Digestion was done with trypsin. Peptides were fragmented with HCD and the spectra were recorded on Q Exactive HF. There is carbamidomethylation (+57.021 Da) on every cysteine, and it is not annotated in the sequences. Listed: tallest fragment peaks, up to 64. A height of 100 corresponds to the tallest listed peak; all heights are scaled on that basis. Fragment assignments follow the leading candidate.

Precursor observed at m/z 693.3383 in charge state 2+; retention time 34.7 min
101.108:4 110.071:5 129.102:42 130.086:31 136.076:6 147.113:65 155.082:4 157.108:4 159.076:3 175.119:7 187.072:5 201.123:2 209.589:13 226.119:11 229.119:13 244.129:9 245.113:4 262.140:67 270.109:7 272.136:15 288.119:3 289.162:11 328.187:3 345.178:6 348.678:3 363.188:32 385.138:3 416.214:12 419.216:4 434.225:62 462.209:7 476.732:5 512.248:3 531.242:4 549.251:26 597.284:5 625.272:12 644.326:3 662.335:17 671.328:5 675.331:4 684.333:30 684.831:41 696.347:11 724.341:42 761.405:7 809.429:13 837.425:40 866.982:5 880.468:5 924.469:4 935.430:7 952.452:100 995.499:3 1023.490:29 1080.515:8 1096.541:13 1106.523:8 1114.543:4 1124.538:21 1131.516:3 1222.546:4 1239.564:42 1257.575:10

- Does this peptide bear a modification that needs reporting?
  Yes, oxidation to kynurenine on W3.

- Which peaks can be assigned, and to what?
  147.113 is y1+ +K, 262.140 is y2+ +D, 363.188 is y3+ +T, 434.225 is y4+ +A, 549.251 is y5+ +D, 662.335 is y6+ +I, 761.405 is y7+ +V, 924.469 is y8+ +Y, 1114.543 is y9+ +W[Trp->Kynurenin], 272.136 is b2+ +RD, 462.209 is b3+ +W[Trp->Kynurenin], 625.272 is b4+ +Y, 724.341 is b5+ +V, 837.425 is b6+ +I, 419.216 is b6++, 952.452 is b7+ +D, 476.732 is b7++, 1023.490 is b8+ +A, 512.248 is b8++, 1124.538 is b9+ +T, 1239.564 is b10+ +D, 129.102 is y1-H2O+, 130.086 is y1-NH3+, 244.129 is y2-H2O+, 245.113 is y2-NH3+, 345.178 is y3-H2O+, 416.214 is y4-H2O+, 531.242 is y5-H2O+, 644.326 is y6-H2O+, 1096.541 is y9-H2O+, 935.430 is b7-NH3+, 1106.523 is b9-H2O+, 1222.546 is b10-NH3+, 696.347 is a5+, 809.429 is a6+, 995.499 is a8+, 684.333 is prec-H2O++, 684.831 is prec-NH3++, 159.076 is int(DA-CO), 187.072 is int(DA), 201.123 is int(ID-CO), 229.119 is int(ID), 270.109 is int(DAT-H2O), 288.119 is int(DAT), 328.187 is int(VID), 101.108 is Imm-K, 136.076 is Imm-Y

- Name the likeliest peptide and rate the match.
  RDW[Trp->Kynurenin]YVIDATDK (very likely, 90%)